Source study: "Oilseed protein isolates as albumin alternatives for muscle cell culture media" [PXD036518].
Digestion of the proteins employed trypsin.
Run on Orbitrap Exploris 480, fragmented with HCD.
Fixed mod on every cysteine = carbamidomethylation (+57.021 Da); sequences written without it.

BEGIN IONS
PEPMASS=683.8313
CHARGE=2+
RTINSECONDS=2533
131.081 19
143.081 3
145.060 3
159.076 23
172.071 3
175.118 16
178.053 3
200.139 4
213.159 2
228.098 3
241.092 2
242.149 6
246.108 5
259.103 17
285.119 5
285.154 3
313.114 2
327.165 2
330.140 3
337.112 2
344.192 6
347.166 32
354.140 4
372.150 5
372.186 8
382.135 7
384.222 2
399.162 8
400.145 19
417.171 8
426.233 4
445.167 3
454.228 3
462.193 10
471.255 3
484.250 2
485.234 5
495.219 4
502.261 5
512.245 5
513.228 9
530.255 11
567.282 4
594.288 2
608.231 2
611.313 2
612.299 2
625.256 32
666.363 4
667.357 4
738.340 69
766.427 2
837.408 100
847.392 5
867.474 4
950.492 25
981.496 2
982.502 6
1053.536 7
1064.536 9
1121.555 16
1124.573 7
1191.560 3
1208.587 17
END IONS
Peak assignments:
837.408: y7
738.340: y6
347.166: y3
625.256: y5
950.492: y8
159.076: b2
400.145: b5-NH3
131.081: a2
259.103: internal-SGN
1208.587: y11
175.118: y1
1121.555: y10
530.255: b6
462.193: y4
1064.536: y9
513.228: b6-NH3
417.171: b5
399.162: b5-H2O
372.186: internal-SGNI
512.245: b6-H2O
285.119: b4-H2O
246.108: b3
502.261: a6
330.140: y3-NH3
145.060: internal-SG
172.071: internal-GN
285.154: internal-GNI
228.098: b3-H2O
445.167: y4-NH3
1191.560: y11-NH3
608.231: y5-NH3
213.159: internal-IV
241.092: internal-SGN-H2O
384.222: internal-GNIV
611.313: b7-H2O
612.299: b7-NH3
Possible peptides: {"SASGNIVLYDGDR": "firm"}
PTMs: none; Molecular formula: C57H91N17O22; Theoretical neutral mass: 1365.6525 Da; Error: -3.2 ppm; Intensity explained: 82%; Measured neutral mass: 1365.648 Da